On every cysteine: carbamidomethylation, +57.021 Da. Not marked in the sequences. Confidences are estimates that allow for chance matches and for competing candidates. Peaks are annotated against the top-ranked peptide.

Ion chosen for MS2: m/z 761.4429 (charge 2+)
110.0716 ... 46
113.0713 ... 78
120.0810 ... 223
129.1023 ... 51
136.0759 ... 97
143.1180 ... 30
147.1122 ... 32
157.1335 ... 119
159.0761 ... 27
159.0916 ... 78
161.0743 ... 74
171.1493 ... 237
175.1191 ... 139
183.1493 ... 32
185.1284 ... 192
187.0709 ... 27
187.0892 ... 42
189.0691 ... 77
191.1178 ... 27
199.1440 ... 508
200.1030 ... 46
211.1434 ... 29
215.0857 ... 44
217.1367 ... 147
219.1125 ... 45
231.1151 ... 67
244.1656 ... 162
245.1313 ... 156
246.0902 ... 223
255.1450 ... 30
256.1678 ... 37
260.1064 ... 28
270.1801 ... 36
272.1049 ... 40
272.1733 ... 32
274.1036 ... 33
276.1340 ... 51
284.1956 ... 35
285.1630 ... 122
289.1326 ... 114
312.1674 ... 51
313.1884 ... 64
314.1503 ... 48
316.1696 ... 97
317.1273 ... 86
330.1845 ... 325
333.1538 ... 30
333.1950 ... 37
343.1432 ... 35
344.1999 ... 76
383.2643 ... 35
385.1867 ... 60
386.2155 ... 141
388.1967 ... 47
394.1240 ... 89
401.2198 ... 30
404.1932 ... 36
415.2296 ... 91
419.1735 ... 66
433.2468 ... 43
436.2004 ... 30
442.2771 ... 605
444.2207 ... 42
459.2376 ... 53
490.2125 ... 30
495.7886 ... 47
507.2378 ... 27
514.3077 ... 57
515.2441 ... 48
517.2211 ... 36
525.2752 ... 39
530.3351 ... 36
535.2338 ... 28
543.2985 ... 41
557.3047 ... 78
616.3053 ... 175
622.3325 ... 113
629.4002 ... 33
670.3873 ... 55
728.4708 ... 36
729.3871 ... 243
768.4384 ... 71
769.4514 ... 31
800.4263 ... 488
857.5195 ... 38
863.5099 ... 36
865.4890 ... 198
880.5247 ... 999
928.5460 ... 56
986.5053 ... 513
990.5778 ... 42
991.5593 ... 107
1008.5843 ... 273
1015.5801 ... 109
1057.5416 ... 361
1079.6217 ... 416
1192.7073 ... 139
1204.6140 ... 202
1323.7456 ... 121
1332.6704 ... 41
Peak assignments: {"175.1191": "y1", "442.2771": "y4", "557.3047": "y5", "670.3873": "y6", "880.5247": "y8", "1008.5843": "y9", "1079.6217": "y10", "1192.7073": "y11", "1323.7456": "y12", "199.1440": "b2", "330.1845": "b3", "514.3077": "b5", "990.5778": "y9-H2O", "991.5593": "y9-NH3", "495.7886": "y9-H2O++", "171.1493": "a2", "313.1884": "int(LAQ)", "316.1696": "int(MLA)", "344.1999": "int(VML)"}
Candidates, best first: {"VVMLAQPLLDGPIR": "near certain"}
Modified residues: none | Formula: C69H120N18O18S | Intensity explained: 39% | Precursor neutral mass: 1520.871 Da | Order not shown by the fragments: P7-L8, G11-I13

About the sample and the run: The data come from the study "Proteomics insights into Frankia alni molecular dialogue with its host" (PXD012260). The specimen is from Frankia alni ACN14a. Proteins were proteolysed with trypsin. For these measurements the instrument was Q Exactive.